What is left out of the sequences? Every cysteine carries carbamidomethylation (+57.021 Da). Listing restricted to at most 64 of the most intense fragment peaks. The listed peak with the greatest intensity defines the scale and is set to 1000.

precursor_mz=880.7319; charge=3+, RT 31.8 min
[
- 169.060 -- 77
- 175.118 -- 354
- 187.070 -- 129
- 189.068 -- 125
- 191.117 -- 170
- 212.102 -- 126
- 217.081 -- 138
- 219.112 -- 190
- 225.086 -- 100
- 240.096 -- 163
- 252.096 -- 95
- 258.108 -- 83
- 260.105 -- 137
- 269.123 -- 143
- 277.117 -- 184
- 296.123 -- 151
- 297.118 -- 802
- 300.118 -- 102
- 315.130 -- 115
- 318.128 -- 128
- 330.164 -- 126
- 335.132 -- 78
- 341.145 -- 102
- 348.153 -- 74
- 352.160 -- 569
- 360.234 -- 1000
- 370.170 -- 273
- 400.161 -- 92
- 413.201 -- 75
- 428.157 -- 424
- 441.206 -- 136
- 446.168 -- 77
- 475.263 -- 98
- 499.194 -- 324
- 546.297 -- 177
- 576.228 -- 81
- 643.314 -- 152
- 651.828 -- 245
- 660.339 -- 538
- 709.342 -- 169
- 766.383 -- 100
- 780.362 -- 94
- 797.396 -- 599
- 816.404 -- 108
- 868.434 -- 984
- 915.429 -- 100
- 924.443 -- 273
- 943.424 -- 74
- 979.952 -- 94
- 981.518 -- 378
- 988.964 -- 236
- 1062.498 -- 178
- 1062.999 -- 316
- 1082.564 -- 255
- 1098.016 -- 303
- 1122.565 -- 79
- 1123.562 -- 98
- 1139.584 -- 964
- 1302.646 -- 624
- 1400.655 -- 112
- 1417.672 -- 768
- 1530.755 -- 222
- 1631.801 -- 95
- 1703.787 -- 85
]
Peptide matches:
1. EGAGMAFESETIDYGTIAHNADGKR 99%
Molecular formula: C111H170N32O41S; Theoretical neutral mass: 2639.1922 Da; Precursor mass error: -6.9 ppm; Share of listed intensity explained: 84%; Organism: Flavobacterium johnsoniae; Measured neutral mass: 2639.174 Da
Annotated peaks: 169.060 [b2-H2O] | 175.118 [y1] | 187.070 [b2] | 189.068 [int. GM] | 191.117 [int. AF-CO] | 217.081 [int. ES] | 219.112 [int. AF] | 240.096 [b3-H2O] | 258.108 [b3] | 260.105 [int. AGM] | 277.117 [int. FE] | 297.118 [b4-H2O] | 300.118 [int. SET-H2O] | 315.130 [b4] | 318.128 [int. SET] | 330.164 [int. TID] | 348.153 [int. AFE] | 360.234 [y3] | 428.157 [b5-H2O] | 446.168 [b5] | 475.263 [y4] | 499.194 [b6-H2O] | 546.297 [y5] | 643.314 [y6-NH3] | 651.828 [y12^2] | 660.339 [y6] | 709.342 [y13^2] | 797.396 [y7] | 816.404 [y15^2] | 868.434 [y8] | 924.443 [y17^2] | 979.952 [y18-H2O^2] | 981.518 [y9] | 988.964 [y18^2] | 1062.498 [y19^2] | 1062.999 [y19^2 M+1] | 1082.564 [y10] | 1098.016 [y20^2] | 1122.565 [y11-NH3] | 1123.562 [y11-NH3 M+1] | 1139.584 [y11] | 1302.646 [y12] | 1400.655 [y13-NH3] | 1417.672 [y13] | 1530.755 [y14] | 1631.801 [y15]

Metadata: organism=Flavobacterium johnsoniae UW101. Experimental condition: strain: UW101; material: soluble fraction; extract: SDS-PAGE gel bands, trypsin digest. Cleavage enzyme: trypsin. Source instrument: Orbitrap Fusion Lumos.